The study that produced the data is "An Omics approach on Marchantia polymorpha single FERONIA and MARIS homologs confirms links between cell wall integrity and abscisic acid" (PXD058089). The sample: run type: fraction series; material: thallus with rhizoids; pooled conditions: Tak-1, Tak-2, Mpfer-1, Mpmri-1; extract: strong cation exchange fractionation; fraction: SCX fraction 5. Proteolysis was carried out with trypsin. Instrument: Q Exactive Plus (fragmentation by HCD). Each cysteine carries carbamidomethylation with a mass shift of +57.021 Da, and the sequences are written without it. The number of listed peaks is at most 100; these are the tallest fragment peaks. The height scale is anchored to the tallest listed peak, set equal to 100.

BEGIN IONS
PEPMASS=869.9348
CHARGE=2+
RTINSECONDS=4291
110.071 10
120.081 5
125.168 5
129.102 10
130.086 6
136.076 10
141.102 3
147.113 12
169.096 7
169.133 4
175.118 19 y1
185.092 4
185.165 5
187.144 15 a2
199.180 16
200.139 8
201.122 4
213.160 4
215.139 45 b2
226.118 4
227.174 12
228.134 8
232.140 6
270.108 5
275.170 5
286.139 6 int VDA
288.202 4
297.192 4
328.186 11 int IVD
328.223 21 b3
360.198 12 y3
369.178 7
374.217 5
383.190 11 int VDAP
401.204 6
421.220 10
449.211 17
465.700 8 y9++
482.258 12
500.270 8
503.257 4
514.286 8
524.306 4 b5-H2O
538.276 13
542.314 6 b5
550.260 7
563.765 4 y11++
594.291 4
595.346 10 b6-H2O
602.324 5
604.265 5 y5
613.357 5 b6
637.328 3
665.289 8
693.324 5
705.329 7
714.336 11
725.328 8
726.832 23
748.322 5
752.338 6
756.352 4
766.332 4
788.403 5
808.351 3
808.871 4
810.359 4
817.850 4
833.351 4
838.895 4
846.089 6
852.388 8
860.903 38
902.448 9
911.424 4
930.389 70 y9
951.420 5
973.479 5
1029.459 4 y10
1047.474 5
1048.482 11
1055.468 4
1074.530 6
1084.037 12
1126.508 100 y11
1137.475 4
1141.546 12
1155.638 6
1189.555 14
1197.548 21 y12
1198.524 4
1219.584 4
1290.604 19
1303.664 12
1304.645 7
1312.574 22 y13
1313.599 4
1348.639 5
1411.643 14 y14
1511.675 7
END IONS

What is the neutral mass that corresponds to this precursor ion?
Evaluating 2 × (m/z − 1.00728) gives 1737.855 Da.

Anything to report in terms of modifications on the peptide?
No modification to report.

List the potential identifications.
* TLIVDAPVPGGDEDGQR - 99%

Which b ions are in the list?
b2, b3, b5 and b6.

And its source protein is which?
Phospholipase D (Mp_3g10710, A0AAF6AZG3), residues 340 to 356; number of other genes with the same peptide: 1.